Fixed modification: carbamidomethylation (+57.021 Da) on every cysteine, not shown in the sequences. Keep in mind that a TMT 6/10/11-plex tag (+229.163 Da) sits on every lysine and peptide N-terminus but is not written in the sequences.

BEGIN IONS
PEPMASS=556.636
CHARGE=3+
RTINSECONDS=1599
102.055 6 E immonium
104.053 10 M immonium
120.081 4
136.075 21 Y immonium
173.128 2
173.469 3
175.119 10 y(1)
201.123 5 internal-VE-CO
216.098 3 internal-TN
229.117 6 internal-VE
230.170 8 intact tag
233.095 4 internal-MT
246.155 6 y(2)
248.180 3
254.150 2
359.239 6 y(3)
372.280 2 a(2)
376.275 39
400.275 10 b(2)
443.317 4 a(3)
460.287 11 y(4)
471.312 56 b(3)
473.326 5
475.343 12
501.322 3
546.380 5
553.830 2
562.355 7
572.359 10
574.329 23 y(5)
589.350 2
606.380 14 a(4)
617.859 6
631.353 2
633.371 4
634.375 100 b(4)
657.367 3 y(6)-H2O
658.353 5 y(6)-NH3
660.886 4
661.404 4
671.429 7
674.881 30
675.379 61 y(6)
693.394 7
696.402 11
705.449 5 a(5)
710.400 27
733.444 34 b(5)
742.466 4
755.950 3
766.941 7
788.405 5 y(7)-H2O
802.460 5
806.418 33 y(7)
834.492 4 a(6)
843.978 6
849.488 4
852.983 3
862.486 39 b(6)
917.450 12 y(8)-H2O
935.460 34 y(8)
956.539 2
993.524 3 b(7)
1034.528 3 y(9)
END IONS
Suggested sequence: GLAYVEMTNTLAR
Confidence in the match: 99%
PTMs: only the fixed ones | Monoisotopic mass: 1666.8915 Da | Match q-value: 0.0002 | Protein: Uncharacterized protein (CTHT_0020030, G0S382) | Protein's organism: Chaetomium thermophilum | Measured neutral mass: 1666.886 Da | Order not fixed by the main ion series: G1-L2

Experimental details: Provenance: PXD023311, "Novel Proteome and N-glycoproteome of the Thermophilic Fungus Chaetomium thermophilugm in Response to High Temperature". The sample was prepared from Thermochaetoides thermophila. Recorded for this sample: strain: CGMCC 3.17990; material: mycelium; medium: CCM medium; time: 3 days growth; temperature: 30, 50 and 55 °C mixed in one TMT set; fraction: 15. Digested with trypsin. Fragmentation by HCD; spectra measured on Q Exactive Plus.